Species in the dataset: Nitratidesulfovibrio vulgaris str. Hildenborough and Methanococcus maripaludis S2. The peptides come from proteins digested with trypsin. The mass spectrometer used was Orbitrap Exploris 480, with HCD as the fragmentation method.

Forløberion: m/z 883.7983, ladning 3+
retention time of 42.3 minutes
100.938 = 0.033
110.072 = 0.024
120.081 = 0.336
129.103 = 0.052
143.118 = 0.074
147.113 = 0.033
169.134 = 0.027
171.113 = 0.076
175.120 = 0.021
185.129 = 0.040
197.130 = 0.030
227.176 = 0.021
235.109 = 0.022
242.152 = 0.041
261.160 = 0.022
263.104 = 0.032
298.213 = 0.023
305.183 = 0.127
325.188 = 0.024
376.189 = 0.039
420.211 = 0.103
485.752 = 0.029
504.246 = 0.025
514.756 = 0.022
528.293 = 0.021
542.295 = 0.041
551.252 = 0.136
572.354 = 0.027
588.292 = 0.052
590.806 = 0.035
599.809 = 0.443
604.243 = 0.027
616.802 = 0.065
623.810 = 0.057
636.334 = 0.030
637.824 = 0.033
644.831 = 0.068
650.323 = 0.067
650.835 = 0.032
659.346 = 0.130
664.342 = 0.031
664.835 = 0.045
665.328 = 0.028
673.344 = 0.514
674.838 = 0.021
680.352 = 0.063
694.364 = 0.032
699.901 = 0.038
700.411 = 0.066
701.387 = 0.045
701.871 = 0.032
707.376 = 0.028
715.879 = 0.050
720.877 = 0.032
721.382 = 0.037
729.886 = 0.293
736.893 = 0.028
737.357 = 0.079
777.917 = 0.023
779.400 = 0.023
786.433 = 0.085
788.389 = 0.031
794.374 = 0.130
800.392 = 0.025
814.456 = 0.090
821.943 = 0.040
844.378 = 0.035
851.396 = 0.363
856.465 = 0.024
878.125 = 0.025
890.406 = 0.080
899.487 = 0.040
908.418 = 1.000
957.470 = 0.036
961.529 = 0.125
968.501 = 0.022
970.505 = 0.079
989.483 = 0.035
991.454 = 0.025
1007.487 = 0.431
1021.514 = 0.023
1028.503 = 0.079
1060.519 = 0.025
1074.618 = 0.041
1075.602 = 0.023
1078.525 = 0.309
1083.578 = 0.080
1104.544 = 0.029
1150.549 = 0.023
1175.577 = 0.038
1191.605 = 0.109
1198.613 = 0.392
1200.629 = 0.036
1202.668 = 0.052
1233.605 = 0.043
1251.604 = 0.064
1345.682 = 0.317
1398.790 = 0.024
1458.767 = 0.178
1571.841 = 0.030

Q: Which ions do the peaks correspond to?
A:
147.113: y1+ +K
305.183: y3+ +GT
420.211: y4+ +D
551.252: y5+ +M
650.323: y6+ +V
737.357: y7+ +S
794.374: y8+ +G
851.396: y9+ +G
908.418: y10+ +G
1007.487: y11+ +V
504.246: y11++
1078.525: y12+ +A
1191.605: y13+ +L
171.113: b2+ +AV
242.152: b3+ +A
970.505: b9+
485.752: b9++
1083.578: b10+ +I
542.295: b10++
1198.613: b11+ +D
599.809: b11++
1345.682: b12+ +F
673.344: b12++
1458.767: b13+ +L
729.886: b13++
1571.841: b14+ +L
786.433: b14++
821.943: b15++ +A
129.103: y1-H2O+
890.406: y10-H2O+
989.483: y11-H2O+
1060.519: y12-H2O+
590.806: b11-H2O++
664.342: b12-H2O++
664.835: b12-NH3++
720.877: b13-H2O++
777.917: b14-NH3++
143.118: a2+
878.125: precursor-NH3+++
185.129: int(AL)
227.176: int(LL)
235.109: int(DF-CO)
261.160: int(FL)
263.104: int(DF)
298.213: int(LLA)
376.189: int(IDF)
120.081: imm. F
721.382: b13-H2O++ isotope

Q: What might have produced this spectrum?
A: AVALTRENDIDFLLAVGGGSVMDGTK (0.99)

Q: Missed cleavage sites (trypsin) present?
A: Cleavage was missed after R6, for a total of 1.

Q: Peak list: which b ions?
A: b2, b3, b9, b10, b11, b12, b13, b14 and b15.

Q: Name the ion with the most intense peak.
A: m/z 908.418 is y10+: the last 10 residues (GGGSVMDGTK), charge 1+.